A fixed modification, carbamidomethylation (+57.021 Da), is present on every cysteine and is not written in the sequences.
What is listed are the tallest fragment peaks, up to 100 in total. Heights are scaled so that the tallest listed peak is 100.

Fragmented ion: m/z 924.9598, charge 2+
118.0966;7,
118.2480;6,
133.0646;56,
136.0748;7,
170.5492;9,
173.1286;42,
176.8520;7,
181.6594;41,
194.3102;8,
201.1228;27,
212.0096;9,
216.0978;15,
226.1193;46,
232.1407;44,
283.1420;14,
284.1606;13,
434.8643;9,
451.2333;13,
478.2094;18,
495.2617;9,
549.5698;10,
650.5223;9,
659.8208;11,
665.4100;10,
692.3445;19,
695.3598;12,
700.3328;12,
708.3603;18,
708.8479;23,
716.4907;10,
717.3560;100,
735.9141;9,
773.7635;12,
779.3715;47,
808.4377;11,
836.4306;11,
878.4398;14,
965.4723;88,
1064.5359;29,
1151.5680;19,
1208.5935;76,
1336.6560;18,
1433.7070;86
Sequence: TVTNPQGSVSVSTLMDGR, 99%
Calculated mass: 1847.9047 Da | Error: +0.2 ppm | Intensity explained: 71% | Bonds covered: 12 of 17 | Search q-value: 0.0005 | From protein: ESX-1 secretion-associated protein EspH (espH, O69732) | Location: 67-84 | Organism: Mycobacterium tuberculosis | Termini: one end was not made by the enzyme
Explained peaks:
  173.1286 a2+
  201.1228 b2+
  216.0978 internal-TN
  226.1193 internal-PQ
  232.1407 y2+
  283.1420 internal-PQG
  284.1606 b3-H2O+
  478.2094 y4+
  659.8208 y13-H2O++
  692.3445 y6+
  708.8479 y14-NH3++
  717.3560 y14++
  779.3715 y7+
  878.4398 y8+
  965.4723 y9+
  1064.5359 y10+
  1151.5680 y11+
  1208.5935 y12+
  1336.6560 y13+
  1433.7070 y14+

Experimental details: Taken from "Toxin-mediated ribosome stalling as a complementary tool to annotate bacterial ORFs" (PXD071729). The biological material was derived from Mycobacterium tuberculosis H37Rv. Digestion was done with trypsin. The instrument in this experiment was Orbitrap Eclipse.